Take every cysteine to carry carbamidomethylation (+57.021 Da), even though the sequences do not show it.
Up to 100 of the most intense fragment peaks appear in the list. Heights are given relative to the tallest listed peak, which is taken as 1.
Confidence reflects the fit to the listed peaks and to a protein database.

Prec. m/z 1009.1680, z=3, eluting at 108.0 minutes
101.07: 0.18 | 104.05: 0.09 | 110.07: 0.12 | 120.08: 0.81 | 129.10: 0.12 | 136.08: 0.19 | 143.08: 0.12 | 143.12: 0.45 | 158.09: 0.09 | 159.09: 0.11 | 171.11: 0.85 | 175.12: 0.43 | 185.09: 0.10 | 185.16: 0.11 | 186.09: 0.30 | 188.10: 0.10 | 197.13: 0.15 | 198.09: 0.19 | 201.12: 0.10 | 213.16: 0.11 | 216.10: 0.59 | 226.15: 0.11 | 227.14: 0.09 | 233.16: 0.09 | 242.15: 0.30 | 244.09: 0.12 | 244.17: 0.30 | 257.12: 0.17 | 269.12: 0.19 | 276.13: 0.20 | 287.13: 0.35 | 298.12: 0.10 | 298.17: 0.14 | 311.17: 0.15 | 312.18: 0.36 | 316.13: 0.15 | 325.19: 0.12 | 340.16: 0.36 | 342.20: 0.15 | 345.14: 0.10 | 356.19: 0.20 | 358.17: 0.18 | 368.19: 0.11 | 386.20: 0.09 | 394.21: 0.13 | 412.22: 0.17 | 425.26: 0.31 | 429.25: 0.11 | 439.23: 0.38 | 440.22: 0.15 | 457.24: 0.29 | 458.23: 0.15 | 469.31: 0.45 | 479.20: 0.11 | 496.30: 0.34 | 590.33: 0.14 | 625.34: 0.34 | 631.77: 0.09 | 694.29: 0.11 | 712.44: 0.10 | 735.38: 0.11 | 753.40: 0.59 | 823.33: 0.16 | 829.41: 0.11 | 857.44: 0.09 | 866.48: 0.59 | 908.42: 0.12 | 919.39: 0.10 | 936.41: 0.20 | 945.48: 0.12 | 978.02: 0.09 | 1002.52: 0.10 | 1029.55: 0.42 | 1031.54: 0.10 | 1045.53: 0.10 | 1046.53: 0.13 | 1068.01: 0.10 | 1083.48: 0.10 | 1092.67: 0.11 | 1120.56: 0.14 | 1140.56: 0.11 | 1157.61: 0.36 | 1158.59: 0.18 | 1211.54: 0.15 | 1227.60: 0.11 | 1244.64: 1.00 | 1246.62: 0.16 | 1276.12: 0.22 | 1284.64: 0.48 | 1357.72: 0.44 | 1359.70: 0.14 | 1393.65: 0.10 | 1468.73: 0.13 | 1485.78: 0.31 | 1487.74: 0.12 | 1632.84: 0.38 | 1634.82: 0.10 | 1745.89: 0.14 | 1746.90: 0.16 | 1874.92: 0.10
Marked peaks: 101.07 (Imm-Q); 104.05 (Imm-M); 110.07 (Imm-H); 120.08 (Imm-F); 136.08 (Imm-Y); 143.08 (int(AA)); 143.12 (a(2)); 158.09 (y(1)-NH3); 171.11 (b(2)); 175.12 (y(1)); 185.09 (int(PS)); 186.09 (int(AN)); 188.10 (int(NT-CO)); 198.09 (int(NT-H2O)); 201.12 (int(LS)); 216.10 (int(NT)); 242.15 (b(3)); 257.12 (int(AAN)); 269.12 (int(ANT-H2O)); 276.13 (int(FQ)); 287.13 (int(ANT)); 298.12 (int(PSM-H2O)); 312.18 (y(2)); 316.13 (int(PSM)); 345.14 (int(SQE)); 356.19 (b(4)); 358.17 (int(AANT)); 368.19 (y(6)-H2O^2); 425.26 (y(3)); 429.25 (a(5)); 439.23 (b(5)-H2O); 440.22 (b(5)-NH3); 457.24 (b(5)); 479.20 (int(PSMY)); 496.30 (y(4)); 625.34 (y(5)); 694.29 (int(PSMYSQ)); 735.38 (y(6)-H2O); 753.40 (y(6)); 866.48 (y(7)); 1029.55 (y(8)); 1045.53 (y(17)^2); 1157.61 (y(9)); 1227.60 (y(10)-NH3); 1244.64 (y(10)); 1276.12 (y(21)-NH3^2); 1284.64 (y(21)^2); 1357.72 (y(11)); 1485.78 (y(12)); 1632.84 (y(13))
ID: VAANTPSMYSQELFQLSQYLQEALHR with an M+1 precursor (confidence 90%)
Cleavages seen: 18 of 25 | Protein match: Sarcolemmal membrane-associated protein (SLMAP, Q14BN4) | Position in protein: 153-178 | Taxon: Homo sapiens | Measured neutral mass: 3024.482 Da (M+1 peak)

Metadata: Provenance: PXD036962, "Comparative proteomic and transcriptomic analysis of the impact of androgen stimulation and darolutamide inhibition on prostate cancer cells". The biological source of the sample is Homo sapiens. Experimental condition: strain: VCaP; material: prostate cancer cell line. Proteins were cut into peptides with trypsin. MS instrument: Q Exactive Plus | fragmentation: HCD.